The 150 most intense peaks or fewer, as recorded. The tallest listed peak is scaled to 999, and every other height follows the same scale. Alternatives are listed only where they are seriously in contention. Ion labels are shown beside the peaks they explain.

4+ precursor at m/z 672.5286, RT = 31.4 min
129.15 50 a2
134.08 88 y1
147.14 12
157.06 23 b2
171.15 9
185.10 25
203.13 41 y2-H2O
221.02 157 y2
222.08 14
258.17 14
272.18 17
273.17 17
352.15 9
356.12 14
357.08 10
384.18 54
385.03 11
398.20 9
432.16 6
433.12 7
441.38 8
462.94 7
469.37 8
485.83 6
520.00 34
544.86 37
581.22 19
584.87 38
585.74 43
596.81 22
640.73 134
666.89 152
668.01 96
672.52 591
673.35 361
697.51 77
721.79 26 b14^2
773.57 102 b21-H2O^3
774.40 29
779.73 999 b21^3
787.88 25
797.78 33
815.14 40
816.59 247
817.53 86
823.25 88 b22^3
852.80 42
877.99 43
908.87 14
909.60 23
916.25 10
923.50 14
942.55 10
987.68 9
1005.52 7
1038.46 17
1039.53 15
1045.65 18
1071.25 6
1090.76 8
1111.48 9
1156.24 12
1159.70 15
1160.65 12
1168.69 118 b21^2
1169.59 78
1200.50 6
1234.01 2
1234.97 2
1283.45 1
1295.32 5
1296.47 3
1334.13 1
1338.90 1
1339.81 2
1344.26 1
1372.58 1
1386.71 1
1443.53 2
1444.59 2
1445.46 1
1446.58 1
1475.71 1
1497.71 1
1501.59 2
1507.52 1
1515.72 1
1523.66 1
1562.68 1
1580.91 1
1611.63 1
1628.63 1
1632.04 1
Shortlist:
- GVGDLRESKVNGDDHHEEDMDMSD	90%
Monoisotopic mass: 2686.0871 Da | Explained intensity: 38% | Bonds covered: 5 of 23 | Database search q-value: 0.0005 | Protein match: Serine and arginine-rich splicing factor 11 (Srsf11, E9Q6E5) | Position in protein: 488-511 | Protein's organism: Mus musculus | Neutral mass: 2686.085 Da | Stretches of unproven order: G1-V2, G3-D14, H15-D21

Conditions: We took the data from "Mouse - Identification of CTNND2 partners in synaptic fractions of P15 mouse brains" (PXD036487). The analysed material came from Mus musculus. Sample conditions: strain: Swiss; material: brain synaptic membrane fraction; time: postnatal day 15. The peptides come from proteins digested with trypsin. Fragmentation: HCD; instrument: Orbitrap Fusion. Fragment masses are of low resolution, good to about 0.5 m/z.